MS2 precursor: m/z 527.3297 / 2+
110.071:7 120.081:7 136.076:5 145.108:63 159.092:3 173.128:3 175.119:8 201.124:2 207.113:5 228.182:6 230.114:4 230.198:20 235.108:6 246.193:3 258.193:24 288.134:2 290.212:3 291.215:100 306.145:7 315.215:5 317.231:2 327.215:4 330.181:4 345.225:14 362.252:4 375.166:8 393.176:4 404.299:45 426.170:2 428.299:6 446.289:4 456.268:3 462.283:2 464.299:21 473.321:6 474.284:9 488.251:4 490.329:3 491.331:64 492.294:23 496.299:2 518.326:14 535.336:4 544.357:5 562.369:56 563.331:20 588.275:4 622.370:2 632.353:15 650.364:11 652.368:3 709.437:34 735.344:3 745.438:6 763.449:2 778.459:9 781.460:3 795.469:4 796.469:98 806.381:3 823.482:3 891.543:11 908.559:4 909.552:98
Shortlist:
* [iTRAQ4plex]-LSFASLK[iTRAQ4plex] [0.99]
Modified residues: an iTRAQ 4-plex tag on the N-terminus and an iTRAQ 4-plex tag on K7 | Formula: C44[13C]6H84N10[15N]2O12 | Theoretical neutral mass: 1052.6474 Da | Explained intensity: 76% | Bonds covered: 6 of 6
Identified fragments:
Imm-F 120.081
intact tag 145.108
SL-CO internal 173.128
SL internal 201.124
SF-CO internal 207.113
a1 230.198
SF internal 235.108
b1 258.193
SFA-H2O internal 288.134
y1 291.215
SFA internal 306.145
a2 317.231
b2-H2O 327.215
b2 345.225
SFAS internal 393.176
y2 404.299
a3 464.299
y3-H2O 473.321
b3-H2O 474.284
y3 491.331
b3 492.294
p-H2O(2+) 518.326
a4 535.336
y4-H2O 544.357
y4 562.369
b4 563.331
a5 622.370
b5-H2O 632.353
b5 650.364
y5 709.437
b6-H2O 745.438
b6 763.449
y6-H2O 778.459
y6 796.469

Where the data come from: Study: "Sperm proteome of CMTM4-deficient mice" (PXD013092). Biological source: Mus musculus. Conditions of this sample: material: sperm; itraq mix: Cmtm4 knockout and wild type. enzyme=trypsin. Acquisition was done on Q Exactive.